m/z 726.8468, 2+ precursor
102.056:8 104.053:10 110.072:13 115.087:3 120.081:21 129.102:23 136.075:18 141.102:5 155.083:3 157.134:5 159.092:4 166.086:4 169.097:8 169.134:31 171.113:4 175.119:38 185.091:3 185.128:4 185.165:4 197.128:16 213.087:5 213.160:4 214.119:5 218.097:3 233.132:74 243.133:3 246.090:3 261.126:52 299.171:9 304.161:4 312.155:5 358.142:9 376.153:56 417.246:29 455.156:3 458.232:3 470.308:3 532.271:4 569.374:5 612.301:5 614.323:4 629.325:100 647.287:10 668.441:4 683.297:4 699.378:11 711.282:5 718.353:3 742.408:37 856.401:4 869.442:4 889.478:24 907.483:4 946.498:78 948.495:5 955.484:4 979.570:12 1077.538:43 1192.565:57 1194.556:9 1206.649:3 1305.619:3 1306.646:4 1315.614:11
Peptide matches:
1. M(+15.99)LDMGFIPDIER - firm, 99%
Mass error: +0.1 ppm
Backbone bonds with an ion: 10 of 11
Protein match: DEAD-box ATP-dependent RNA helicase RhpA (DI616_04100, A0A533I9Z8)
Observed mass: 1451.679 Da
Residues the ladder does not order: M1-L2
Ion assignments: 102.056 -> immonium E, 104.053 -> immonium M, 120.081 -> immonium F, 175.119 -> y1, 185.091 -> internal PD-28, 197.128 -> b2-64, 213.087 -> internal PD, 233.132 -> a2, 243.133 -> internal IE, 261.126 -> b2, 304.161 -> y2, 312.155 -> b3-64, 358.142 -> b3-18, 376.153 -> b3, 417.246 -> y3, 532.271 -> y4, 612.301 -> y5-17, 629.325 -> y5, 647.287 -> b6-64, 711.282 -> b6, 742.408 -> y6, 889.478 -> y7, 946.498 -> y8, 1077.538 -> y9, 1192.565 -> y10

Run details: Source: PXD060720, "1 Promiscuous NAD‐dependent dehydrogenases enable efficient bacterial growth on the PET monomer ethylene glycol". Taxon: Paracoccus denitrificans SD1. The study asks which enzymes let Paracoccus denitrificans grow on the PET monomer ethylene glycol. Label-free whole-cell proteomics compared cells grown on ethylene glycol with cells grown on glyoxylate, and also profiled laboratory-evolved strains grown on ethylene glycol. Experimental condition: material: cells. Enzyme used for proteolysis: trypsin. Recorded with HCD fragmentation (instrument: Orbitrap Exploris 480).